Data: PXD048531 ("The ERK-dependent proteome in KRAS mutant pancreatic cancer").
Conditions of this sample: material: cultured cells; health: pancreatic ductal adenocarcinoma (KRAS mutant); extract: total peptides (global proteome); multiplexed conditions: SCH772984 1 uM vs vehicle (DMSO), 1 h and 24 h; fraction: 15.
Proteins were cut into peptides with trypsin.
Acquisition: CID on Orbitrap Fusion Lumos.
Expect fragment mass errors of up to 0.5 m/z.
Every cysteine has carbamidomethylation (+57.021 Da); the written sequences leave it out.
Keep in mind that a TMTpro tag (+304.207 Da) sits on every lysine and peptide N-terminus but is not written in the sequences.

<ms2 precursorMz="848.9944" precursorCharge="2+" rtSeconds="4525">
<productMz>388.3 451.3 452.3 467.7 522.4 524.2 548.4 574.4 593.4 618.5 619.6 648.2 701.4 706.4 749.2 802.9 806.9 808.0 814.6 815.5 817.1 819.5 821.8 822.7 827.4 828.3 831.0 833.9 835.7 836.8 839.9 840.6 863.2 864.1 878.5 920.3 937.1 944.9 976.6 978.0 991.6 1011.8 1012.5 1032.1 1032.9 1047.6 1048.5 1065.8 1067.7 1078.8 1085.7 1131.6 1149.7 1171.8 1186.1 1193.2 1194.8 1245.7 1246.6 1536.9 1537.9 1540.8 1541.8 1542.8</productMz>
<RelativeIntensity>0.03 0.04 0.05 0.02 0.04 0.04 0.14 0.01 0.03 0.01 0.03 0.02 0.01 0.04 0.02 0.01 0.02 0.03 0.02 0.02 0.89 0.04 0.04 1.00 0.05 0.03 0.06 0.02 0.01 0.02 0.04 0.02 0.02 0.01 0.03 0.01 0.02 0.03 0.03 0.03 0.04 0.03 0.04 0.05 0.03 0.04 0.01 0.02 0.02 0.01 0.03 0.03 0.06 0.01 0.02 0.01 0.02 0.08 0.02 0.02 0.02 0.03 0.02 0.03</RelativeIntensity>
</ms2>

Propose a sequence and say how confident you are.
M[Oxidation]PSLEISAPK
Match probability: 99%

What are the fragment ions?
  451.3 y1
  452.3 b1
  522.4 y7-H2O++
  548.4 y2
  706.4 y4
  819.5 y5
  878.5 b5
  991.6 b6
  1149.7 b8
  1245.7 y9

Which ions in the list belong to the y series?
y1, y2, y4, y5 and y9.

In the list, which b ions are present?
b1, b5, b6 and b8.

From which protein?
Neuroblast differentiation-associated protein AHNAK (AHNAK, Q09666), residues 4906 to 4915.